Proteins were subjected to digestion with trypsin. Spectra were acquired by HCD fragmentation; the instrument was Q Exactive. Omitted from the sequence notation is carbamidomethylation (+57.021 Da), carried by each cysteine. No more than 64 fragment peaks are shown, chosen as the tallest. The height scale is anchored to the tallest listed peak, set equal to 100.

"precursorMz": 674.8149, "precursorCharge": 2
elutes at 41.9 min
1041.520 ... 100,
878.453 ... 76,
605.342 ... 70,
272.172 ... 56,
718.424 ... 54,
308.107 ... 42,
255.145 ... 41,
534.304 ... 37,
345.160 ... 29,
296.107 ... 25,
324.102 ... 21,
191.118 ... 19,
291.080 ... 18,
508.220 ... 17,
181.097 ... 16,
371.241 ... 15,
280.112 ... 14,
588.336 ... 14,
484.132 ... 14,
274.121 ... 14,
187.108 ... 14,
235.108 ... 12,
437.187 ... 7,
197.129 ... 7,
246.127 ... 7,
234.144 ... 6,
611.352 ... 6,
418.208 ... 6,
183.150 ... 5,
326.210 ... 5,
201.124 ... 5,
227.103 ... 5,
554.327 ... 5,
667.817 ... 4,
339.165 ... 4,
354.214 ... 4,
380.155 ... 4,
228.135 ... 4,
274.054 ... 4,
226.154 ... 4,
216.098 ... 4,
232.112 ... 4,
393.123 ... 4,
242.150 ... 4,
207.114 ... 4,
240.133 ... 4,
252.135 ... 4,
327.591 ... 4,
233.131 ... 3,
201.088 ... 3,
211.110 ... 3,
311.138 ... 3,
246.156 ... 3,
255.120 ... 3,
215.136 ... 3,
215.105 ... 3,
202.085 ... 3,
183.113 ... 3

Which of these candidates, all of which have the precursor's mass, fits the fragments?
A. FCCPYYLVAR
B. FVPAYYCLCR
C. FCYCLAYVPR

Best fit: C

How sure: 99%
What each peak is:
- 197.129: internal VP
- 207.114: internal AY-CO
- 235.108: internal AY
- 246.127: internal CL-CO
- 255.145: y2-NH3
- 272.172: y2
- 274.121: internal CL
- 280.112: a2
- 296.107: internal CY-CO
- 308.107: b2
- 324.102: internal CY
- 345.160: internal CLA
- 354.214: y3-NH3
- 371.241: y3
- 437.187: internal YCL
- 484.132: internal CYC
- 508.220: internal YCLA
- 534.304: y4
- 605.342: y5
- 718.424: y6
- 878.453: y7
- 1041.520: y8